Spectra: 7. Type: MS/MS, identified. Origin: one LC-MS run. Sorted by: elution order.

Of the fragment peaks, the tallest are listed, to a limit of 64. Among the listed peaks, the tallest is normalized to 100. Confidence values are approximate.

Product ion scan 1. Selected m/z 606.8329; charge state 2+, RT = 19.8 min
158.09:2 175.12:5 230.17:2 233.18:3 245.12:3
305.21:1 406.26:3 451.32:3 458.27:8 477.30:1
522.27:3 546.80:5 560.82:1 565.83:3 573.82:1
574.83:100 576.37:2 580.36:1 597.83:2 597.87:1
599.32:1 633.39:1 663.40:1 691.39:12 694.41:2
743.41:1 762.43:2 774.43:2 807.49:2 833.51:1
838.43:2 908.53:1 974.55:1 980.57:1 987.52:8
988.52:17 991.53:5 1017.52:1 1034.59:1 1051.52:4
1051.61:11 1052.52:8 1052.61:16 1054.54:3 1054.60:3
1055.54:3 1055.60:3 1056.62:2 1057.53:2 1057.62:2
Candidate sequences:
#1 [TMTpro]-TAVDM[Oxidation]ISR (85%)
Monoisotopic mass: 1211.6505 Da
Protein's organism: Mus musculus
Residues whose order the peaks leave open: I6-S7
Assignments: 175.12 y(1) +R, 522.27 y(4) +M[Oxidation]IS, 406.26 b(1) +[TMTpro]-T, 477.30 b(2) +A, 576.37 b(3) +V, 691.39 b(4) +D, 838.43 b(5) +M[Oxidation], 158.09 y(1)-NH3, 245.12 y(2)-NH3, 458.27 y(4)-CH4SO, 743.41 y(7)-CH4SO, 774.43 b(5)-CH4SO, 974.55 b(7)-CH4SO, 663.40 a(4), 574.83 parent-CH4SO++, 597.83 parent-H2O++, 305.21 cleaved tag

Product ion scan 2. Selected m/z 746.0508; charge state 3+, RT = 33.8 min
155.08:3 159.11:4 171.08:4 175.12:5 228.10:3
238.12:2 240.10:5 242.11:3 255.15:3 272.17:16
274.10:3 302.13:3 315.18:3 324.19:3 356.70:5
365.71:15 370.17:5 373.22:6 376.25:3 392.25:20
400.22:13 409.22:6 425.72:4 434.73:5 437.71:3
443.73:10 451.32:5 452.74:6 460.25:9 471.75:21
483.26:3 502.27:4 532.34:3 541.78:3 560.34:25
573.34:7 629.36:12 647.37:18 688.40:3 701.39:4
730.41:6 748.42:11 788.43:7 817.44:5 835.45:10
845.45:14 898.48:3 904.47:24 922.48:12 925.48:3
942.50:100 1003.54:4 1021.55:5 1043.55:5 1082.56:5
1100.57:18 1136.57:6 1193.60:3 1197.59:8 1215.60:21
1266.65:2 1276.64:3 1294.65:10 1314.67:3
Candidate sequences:
#1 [TMTpro]-SPASTSSVN[Deamidated]GTPGSQLSTPR (99%)
Monoisotopic mass: 2235.1304 Da
Protein's organism: Mus musculus
Residues whose order the peaks leave open: P2-A3
Assignments: 175.12 y(1) +R, 272.17 y(2) +P, 373.22 y(3) +T, 460.25 y(4) +S, 573.34 y(5) +L, 701.39 y(6) +Q, 788.43 y(7) +S, 845.45 y(8) +G, 942.50 y(9) +P, 471.75 y(9)++, 1043.55 y(10) +T, 1100.57 y(11) +G, 1215.60 y(12) +N[Deamidated], 1314.67 y(13) +V, 392.25 b(1) +[TMTpro]-S, 560.34 b(3) +PA, 647.37 b(4) +S, 748.42 b(5) +T, 835.45 b(6) +S, 922.48 b(7) +S, 1021.55 b(8) +V, 1136.57 b(9) +N[Deamidated], 1193.60 b(10) +G, 1294.65 b(11) +T, 255.15 y(2)-NH3, 925.48 y(9)-NH3, 1082.56 y(11)-H2O, 541.78 y(11)-H2O++, 1197.59 y(12)-H2O, 629.36 b(4)-H2O, 730.41 b(5)-H2O, 817.44 b(6)-H2O, 904.47 b(7)-H2O, 1003.54 b(8)-H2O, 1276.64 b(11)-H2O, 532.34 a(3), 1266.65 a(11), 155.08 internal-PG, 242.11 internal-PGS, 274.10 internal-N[Deamidated]GT, 302.13 internal-SVN[Deamidated], 370.17 internal-PGSQ, 483.26 internal-PGSQL

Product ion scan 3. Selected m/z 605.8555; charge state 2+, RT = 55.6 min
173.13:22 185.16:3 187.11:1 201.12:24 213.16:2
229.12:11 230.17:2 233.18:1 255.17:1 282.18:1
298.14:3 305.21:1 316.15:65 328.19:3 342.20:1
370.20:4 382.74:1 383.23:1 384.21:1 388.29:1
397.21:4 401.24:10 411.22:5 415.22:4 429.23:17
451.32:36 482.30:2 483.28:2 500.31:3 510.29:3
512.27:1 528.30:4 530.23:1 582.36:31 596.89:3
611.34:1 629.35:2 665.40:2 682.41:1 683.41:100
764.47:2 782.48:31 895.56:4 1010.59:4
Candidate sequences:
#1 SLDLVTMK[TMTpro] (99%)
Monoisotopic mass: 1209.6964 Da
Residues whose order the peaks leave open: S1-L2
Assignments: 451.32 y(1) +K[TMTpro], 582.36 y(2) +M, 683.41 y(3) +T, 782.48 y(4) +V, 895.56 y(5) +L, 1010.59 y(6) +D, 201.12 b(2) +SL, 316.15 b(3) +D, 429.23 b(4) +L, 528.30 b(5) +V, 629.35 b(6) +T, 665.40 y(3)-H2O, 764.47 y(4)-H2O, 382.74 y(4)-H2O++, 383.23 y(4)-NH3++, 298.14 b(3)-H2O, 411.22 b(4)-H2O, 510.29 b(5)-H2O, 611.34 b(6)-H2O, 173.13 a(2), 401.24 a(4), 500.31 a(5), 185.16 internal-LV-CO, 213.16 internal-LV, 229.12 internal-LD, 328.19 internal-DLV, 342.20 internal-LDL, 305.21 cleaved tag

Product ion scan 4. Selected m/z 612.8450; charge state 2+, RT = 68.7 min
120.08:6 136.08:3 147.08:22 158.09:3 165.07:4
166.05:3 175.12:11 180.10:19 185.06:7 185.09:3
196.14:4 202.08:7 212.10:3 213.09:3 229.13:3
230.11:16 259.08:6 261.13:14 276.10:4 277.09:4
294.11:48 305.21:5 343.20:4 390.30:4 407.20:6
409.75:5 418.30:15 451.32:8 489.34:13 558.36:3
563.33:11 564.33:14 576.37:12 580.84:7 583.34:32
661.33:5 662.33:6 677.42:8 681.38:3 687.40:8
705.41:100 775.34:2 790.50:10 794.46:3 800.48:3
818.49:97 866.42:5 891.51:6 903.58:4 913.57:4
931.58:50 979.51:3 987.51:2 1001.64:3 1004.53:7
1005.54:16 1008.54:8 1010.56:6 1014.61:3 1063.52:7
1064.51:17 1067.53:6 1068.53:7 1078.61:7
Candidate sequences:
#1 [TMTpro]-LASEILM[Oxidation]Q (99%)
Monoisotopic mass: 1223.6756 Da
Protein's organism: Mus musculus
Residues whose order the peaks leave open: none
Assignments: 147.08 y(1) +Q, 294.11 y(2) +M[Oxidation], 407.20 y(3) +L, 418.30 b(1) +[TMTpro]-L, 489.34 b(2) +A, 576.37 b(3) +S, 705.41 b(4) +E, 818.49 b(5) +I, 931.58 b(6) +L, 1078.61 b(7) +M[Oxidation], 230.11 y(2)-CH4SO, 276.10 y(2)-H2O, 277.09 y(2)-NH3, 343.20 y(3)-CH4SO, 558.36 b(3)-H2O, 687.40 b(4)-H2O, 800.48 b(5)-H2O, 913.57 b(6)-H2O, 1014.61 b(7)-CH4SO, 390.30 a(1), 677.42 a(4), 790.50 a(5), 903.58 a(6), 580.84 parent-CH4SO++, 261.13 internal-LM[Oxidation], 305.21 cleaved tag

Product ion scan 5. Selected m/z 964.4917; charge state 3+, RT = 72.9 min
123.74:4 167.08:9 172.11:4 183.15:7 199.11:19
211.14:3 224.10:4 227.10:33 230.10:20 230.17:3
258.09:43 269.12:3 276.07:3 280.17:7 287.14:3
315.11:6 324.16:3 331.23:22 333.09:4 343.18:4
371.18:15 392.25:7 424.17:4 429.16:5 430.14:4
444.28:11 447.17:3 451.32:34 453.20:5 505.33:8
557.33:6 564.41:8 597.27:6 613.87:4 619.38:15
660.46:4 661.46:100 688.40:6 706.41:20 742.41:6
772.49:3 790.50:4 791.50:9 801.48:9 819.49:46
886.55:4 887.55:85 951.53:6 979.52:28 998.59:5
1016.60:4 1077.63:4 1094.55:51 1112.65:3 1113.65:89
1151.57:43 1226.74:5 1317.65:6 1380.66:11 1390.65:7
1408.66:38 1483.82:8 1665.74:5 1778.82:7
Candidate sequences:
#1 [TMTpro]-SLNSLC[Carbamidomethyl]DGPC[Carbamidomethyl]PC[Carbamidomethyl]LPEPEPLK[TMTpro] (99%)
Monoisotopic mass: 2890.4524 Da
Protein's organism: Mus musculus
Residues whose order the peaks leave open: P9-C10, P11-C12
Assignments: 451.32 y(1) +K[TMTpro], 564.41 y(2) +L, 661.46 y(3) +P, 331.23 y(3)++, 790.50 y(4) +E, 887.55 y(5) +P, 444.28 y(5)++, 1016.60 y(6) +E, 1113.65 y(7) +P, 557.33 y(7)++, 1226.74 y(8) +L, 613.87 y(8)++, 1483.82 y(10) +PC[Carbamidomethyl], 742.41 y(10)++, 392.25 b(1) +[TMTpro]-S, 505.33 b(2) +L, 619.38 b(3) +N, 706.41 b(4) +S, 819.49 b(5) +L, 979.52 b(6) +C[Carbamidomethyl], 1094.55 b(7) +D, 1151.57 b(8) +G, 1408.66 b(10) +PC[Carbamidomethyl], 1665.74 b(12) +PC[Carbamidomethyl], 1778.82 b(13) +L, 772.49 y(4)-H2O, 998.59 y(6)-H2O, 688.40 b(4)-H2O, 801.48 b(5)-H2O, 1390.65 b(10)-H2O, 791.50 a(5), 951.53 a(6), 1380.66 a(10), 183.15 internal-LP-CO, 199.11 internal-PE-CO, 211.14 internal-LP, 227.10 internal-PE, 230.10 internal-PC[Carbamidomethyl]-CO, 258.09 internal-PC[Carbamidomethyl], 276.07 internal-C[Carbamidomethyl]D, 315.11 internal-GPC[Carbamidomethyl], 324.16 internal-PEP, 333.09 internal-C[Carbamidomethyl]DG, 371.18 internal-PC[Carbamidomethyl]L, 430.14 internal-C[Carbamidomethyl]DGP, 453.20 internal-PEPE, 597.27 internal-PC[Carbamidomethyl]LPE

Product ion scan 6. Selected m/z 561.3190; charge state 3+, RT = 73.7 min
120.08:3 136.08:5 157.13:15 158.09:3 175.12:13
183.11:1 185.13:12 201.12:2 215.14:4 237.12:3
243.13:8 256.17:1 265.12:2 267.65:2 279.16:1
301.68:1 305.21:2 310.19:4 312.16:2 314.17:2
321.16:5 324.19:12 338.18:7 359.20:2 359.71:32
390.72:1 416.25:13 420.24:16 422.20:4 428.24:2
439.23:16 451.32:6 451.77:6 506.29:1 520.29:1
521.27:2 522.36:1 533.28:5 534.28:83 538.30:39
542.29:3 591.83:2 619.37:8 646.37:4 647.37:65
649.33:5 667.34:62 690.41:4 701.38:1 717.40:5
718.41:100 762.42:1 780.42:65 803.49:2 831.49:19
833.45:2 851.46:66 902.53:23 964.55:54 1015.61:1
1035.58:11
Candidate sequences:
#1 [TMTpro]-N[Deamidated]NIALALEVTYR (95%)
Monoisotopic mass: 1680.9371 Da
Protein's organism: Mus musculus
Residues whose order the peaks leave open: none
Assignments: 175.12 y(1) +R, 338.18 y(2) +Y, 439.23 y(3) +T, 538.30 y(4) +V, 667.34 y(5) +E, 780.42 y(6) +L, 390.72 y(6)++, 851.46 y(7) +A, 964.55 y(8) +L, 1035.58 y(9) +A, 420.24 b(1) +[TMTpro]-N[Deamidated], 534.28 b(2) +N, 647.37 b(3) +I, 718.41 b(4) +A, 831.49 b(5) +L, 902.53 b(6) +A, 1015.61 b(7) +L, 158.09 y(1)-NH3, 321.16 y(2)-NH3, 422.20 y(3)-NH3, 520.29 y(4)-H2O, 521.27 y(4)-NH3, 649.33 y(5)-H2O, 762.42 y(6)-H2O, 833.45 y(7)-H2O, 701.38 b(4)-NH3, 506.29 a(2), 619.37 a(3), 690.41 a(4), 803.49 a(5), 157.13 internal-IA-CO, 183.11 internal-VT-H2O, 185.13 internal-IA, 201.12 internal-VT, 215.14 internal-LE-CO, 237.12 internal-TY-CO, 243.13 internal-LE, 256.17 internal-ALA, 265.12 internal-TY, 314.17 internal-ALE, 136.08 Y immonium, 305.21 cleaved tag

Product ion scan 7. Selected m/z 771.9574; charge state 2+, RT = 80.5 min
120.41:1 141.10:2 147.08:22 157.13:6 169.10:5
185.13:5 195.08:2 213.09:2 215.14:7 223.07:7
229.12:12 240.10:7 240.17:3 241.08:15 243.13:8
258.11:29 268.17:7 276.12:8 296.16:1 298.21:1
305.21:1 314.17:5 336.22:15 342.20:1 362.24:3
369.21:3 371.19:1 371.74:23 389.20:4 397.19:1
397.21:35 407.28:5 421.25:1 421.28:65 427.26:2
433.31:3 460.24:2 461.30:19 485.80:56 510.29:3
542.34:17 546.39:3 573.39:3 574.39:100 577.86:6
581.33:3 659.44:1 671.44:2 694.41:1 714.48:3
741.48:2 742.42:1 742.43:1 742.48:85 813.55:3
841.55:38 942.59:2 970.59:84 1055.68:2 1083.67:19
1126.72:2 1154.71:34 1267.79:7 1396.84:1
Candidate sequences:
#1 [TMTpro]-GVLPAVELAIEQ (99%)
Monoisotopic mass: 1541.8989 Da
Protein's organism: Mus musculus
Residues whose order the peaks leave open: none
Assignments: 147.08 y(1) +Q, 276.12 y(2) +E, 389.20 y(3) +I, 460.24 y(4) +A, 362.24 b(1) +[TMTpro]-G, 461.30 b(2) +V, 574.39 b(3) +L, 671.44 b(4) +P, 742.48 b(5) +A, 841.55 b(6) +V, 970.59 b(7) +E, 1083.67 b(8) +L, 1154.71 b(9) +A, 1267.79 b(10) +I, 1396.84 b(11) +E, 258.11 y(2)-H2O, 371.19 y(3)-H2O, 433.31 a(2), 546.39 a(3), 714.48 a(5), 813.55 a(6), 942.59 a(7), 1055.68 a(8), 1126.72 a(9), 141.10 internal-PA-CO, 157.13 internal-LA-CO, 169.10 internal-PA, 185.13 internal-LA, 215.14 internal-EL-CO, 229.12 internal-VE, 243.13 internal-EL, 268.17 internal-PAV, 296.16 internal-ELA-H2O, 298.21 internal-LAI, 314.17 internal-ELA, 342.20 internal-VEL, 397.21 internal-PAVE, 427.26 internal-ELAI, 510.29 internal-PAVEL, 581.33 internal-PAVELA, 305.21 cleaved tag

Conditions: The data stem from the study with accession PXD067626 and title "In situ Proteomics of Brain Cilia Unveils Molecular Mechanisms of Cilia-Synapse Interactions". The sample under study is from Mus musculus. Conditions of this sample: extract: streptavidin-enriched biotinylated proteins; fraction: fraction 5. Proteins were proteolysed with trypsin. Fragmented by HCD.